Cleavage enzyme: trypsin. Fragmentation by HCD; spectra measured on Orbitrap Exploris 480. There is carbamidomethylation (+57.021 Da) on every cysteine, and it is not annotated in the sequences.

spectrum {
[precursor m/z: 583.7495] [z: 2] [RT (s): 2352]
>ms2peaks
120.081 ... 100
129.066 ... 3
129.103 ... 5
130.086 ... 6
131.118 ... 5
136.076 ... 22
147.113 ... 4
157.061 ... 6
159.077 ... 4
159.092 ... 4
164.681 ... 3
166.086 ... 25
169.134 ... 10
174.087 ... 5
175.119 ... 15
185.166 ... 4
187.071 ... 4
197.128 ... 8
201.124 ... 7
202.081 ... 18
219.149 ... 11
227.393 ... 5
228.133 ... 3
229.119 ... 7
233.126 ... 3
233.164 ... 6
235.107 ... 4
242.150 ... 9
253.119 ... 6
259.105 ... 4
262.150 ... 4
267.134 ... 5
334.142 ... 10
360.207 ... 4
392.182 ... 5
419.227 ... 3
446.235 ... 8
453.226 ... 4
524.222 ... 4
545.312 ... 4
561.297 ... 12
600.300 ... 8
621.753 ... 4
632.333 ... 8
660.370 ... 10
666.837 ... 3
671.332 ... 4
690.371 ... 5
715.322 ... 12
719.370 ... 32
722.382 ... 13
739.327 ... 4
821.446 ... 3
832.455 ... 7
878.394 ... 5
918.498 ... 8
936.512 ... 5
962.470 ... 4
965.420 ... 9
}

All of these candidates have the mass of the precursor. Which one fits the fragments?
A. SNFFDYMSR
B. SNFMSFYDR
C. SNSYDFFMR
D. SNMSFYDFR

C: SNSYDFFMR. The matched b and y ions number 4 for A, 3 for B, 7 for C and 3 for D.

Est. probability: 99%
Marked peaks: 120.081 Imm-F; 136.076 Imm-Y; 202.081 b2+; 175.119 y1+; 715.322 y5+; 965.420 y7+; 600.300 y4+; 878.394 y6+; 174.087 a2+; 453.226 y3+